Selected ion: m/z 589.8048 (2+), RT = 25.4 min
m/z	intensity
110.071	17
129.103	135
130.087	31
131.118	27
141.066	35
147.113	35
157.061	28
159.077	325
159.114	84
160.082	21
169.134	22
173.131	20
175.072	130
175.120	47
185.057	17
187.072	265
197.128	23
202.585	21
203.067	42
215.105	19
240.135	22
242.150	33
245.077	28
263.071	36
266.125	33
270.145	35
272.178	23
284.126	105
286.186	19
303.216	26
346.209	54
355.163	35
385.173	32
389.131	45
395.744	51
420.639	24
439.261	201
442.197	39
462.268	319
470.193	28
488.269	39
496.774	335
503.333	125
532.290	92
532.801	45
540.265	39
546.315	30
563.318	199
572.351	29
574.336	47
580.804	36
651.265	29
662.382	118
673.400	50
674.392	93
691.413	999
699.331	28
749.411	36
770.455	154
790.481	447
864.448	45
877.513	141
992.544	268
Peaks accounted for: y1-H2O = 129.103; y1-NH3 = 130.087; y1 = 147.113; int(SS-H2O) = 157.061; a2 = 159.077; a2 isotope = 160.082; int(SS) = 175.072; int(N[Deamidated]S-H2O) = 185.057; b2 = 187.072; int(N[Deamidated]S) = 203.067; y2-NH3 = 286.186; y2 = 303.216; y6++ = 346.209; b4 = 389.131; y7++ = 395.744; y8++ = 439.261; b5-H2O = 470.193; y9++ = 496.774; y4 = 503.333; y10++ = 532.290; y5-H2O = 572.351; precursor-H2O++ = 580.804; y6-H2O = 673.400; y6-NH3 = 674.392; y6 = 691.413; y7 = 790.481; y8 = 877.513; y9 = 992.544
Candidates:
#1 DAN[Deamidated]SVTSSLRK 99%
PTMs: deamidation on N3
Error: +1.0 ppm
Explained intensity: 68%
Bond coverage: 8 of 10
Protein's organism: Homo sapiens
Measured neutral mass: 1177.595 Da
Stretches of unproven order: T6-S7, S8-L9

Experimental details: Source organism: Homo sapiens. The proteins underwent trypsin digestion. MS2 fragmentation method: HCD.